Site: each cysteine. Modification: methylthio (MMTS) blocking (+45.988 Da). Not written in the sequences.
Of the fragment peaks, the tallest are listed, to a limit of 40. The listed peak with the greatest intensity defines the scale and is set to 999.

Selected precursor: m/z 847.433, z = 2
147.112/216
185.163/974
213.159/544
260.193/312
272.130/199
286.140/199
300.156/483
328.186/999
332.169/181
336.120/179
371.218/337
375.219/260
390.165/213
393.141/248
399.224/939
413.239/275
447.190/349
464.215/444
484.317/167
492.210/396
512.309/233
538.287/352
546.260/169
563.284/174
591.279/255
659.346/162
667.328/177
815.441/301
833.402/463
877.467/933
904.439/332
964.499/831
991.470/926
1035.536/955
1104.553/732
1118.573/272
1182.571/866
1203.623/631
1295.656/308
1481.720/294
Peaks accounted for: 328.186 (b(3)), 185.163 (a(2)), 1035.536 (y(9)), 399.224 (b(4)), 877.467 (y(7)), 1182.571 (y(10)), 964.499 (y(8)), 213.159 (b(2)), 300.156 (DAL internal), 538.287 (y(4)), 447.190 (DALM[Oxidation] internal), 260.193 (y(2)), 1295.656 (y(11)), 815.441 (parent-CH4SO^2), 1481.720 (y(13)), 1118.573 (y(10)-CH4SO), 512.309 (b(5)), 147.112 (y(1)), 286.140 (VDA internal), 667.328 (y(5)), 484.317 (a(5)), 659.346 (b(6))
Peptide matches:
1. LVDALM[Oxidation]ASPLEYDLK - 90%
Formula: C76H124N16O25S; Calculated mass: 1692.8644 Da; From protein: Annexin (HPBE_LOCUS16847, A0A3P8E4E5); Residues: 28-42; Measured neutral mass: 1692.851 Da

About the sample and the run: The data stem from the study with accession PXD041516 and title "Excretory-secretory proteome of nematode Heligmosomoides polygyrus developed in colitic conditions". Sample species: Heligmosomoides polygyrus bakeri. L4 larvae collected 6 days post infection, cultured in vitro by sex; excretory-secretory proteins trypsin digested; LC-MS/MS on LTQ Orbitrap Elite (HCD); Mascot search against NCBInr Nematoda. Experimental condition: material: excretory-secretory products; time: L4 stage (6 days post infection). The sample was digested using trypsin. MS instrument: LTQ Orbitrap Elite.